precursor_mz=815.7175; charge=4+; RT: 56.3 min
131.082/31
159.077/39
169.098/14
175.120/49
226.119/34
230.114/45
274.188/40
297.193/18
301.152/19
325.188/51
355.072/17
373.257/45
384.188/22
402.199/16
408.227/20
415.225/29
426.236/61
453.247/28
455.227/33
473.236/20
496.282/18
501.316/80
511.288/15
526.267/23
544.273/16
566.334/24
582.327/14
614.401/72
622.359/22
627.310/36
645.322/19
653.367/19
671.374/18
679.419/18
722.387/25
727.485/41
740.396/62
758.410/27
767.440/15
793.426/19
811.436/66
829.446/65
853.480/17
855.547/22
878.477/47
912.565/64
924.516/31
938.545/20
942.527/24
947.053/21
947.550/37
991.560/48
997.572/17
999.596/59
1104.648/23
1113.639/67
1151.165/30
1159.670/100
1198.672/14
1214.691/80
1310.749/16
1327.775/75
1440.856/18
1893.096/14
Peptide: SAAATAATLALPAGVTPVQQILTNSGQLLQVVR - high, 99%
Calculated monoisotopic mass: 3258.8300 Da | Precursor mass error: +3.3 ppm | Cleavages seen: 25 of 32 | Source protein: Transcription initiation factor IIA subunit 1 (GTF2A1, P52655) | Organism: Homo sapiens
What each peak is: a2 131.082; b2 159.077; int(PA) 169.098; y1 175.120; int(PAG) 226.119; b3 230.114; y2 274.188; b4 301.152; int(PVQ) 325.188; y3 373.257; b5-H2O 384.188; b5 402.199; int(TPVQ) 426.236; int(PVQQ) 453.247; b6-H2O 455.227; b6 473.236; y4 501.316; b7-H2O 526.267; b7 544.273; int(PVQQI) 566.334; y5 614.401; b8-H2O 627.310; b8 645.322; int(PVQQIL) 679.419; y6 727.485; b9-H2O 740.396; b9 758.410; b10-H2O 811.436; b10 829.446; y7 855.547; y8 912.565; b11-H2O 924.516; y17-NH3++ 938.545; b11 942.527; y17++ 947.053; y17++ 13C 947.550; y18++ 997.572; y9 999.596; y10 1113.639; y22-NH3++ 1151.165; y22++ 1159.670; y11 1214.691; y12-NH3 1310.749; y12 1327.775; y13 1440.856; y17 1893.096

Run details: The sample was taken from Homo sapiens. Fragmentation used: HCD.